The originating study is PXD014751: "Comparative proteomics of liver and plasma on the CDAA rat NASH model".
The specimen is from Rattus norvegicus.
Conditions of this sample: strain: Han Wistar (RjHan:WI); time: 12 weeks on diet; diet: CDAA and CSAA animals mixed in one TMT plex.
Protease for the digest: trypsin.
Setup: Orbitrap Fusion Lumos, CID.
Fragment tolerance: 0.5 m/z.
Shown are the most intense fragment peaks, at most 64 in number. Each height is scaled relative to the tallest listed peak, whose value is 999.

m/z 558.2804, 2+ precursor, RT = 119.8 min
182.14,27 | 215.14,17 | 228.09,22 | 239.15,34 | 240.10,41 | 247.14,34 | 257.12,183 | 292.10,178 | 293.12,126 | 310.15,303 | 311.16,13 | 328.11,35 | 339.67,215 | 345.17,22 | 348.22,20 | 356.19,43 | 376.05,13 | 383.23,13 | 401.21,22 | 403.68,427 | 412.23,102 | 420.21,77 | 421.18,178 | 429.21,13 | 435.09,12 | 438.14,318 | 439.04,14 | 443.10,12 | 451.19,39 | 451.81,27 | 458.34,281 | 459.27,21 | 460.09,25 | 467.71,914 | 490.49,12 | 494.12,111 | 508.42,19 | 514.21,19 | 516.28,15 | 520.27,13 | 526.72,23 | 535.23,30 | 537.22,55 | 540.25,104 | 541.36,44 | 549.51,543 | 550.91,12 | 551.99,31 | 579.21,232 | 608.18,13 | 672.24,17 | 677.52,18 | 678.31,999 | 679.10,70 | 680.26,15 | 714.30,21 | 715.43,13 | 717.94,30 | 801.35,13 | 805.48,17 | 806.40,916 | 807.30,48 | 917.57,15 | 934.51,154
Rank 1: [TMT6plex]-DYAVQQY, almost certain, 99%
Modified residues: a TMT 6/10/11-plex tag on the N-terminus; Monoisotopic mass: 1114.5498 Da; Precursor mass error: -3.2 ppm; Cleavages seen: 5 of 6; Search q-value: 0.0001; Order not fixed by the main ion series: Y2-A3
Matched peaks: [(678.31, "b4"), (806.40, "b5"), (549.51, "prec-H2O^2"), (438.14, "y3"), (310.15, "y2"), (579.21, "b3"), (421.18, "y3-NH3"), (292.10, "y2-H2O"), (934.51, "b6"), (420.21, "y3-H2O"), (537.22, "y4"), (807.30, "b5+i"), (182.14, "y1"), (345.17, "b1"), (439.04, "y3+i")]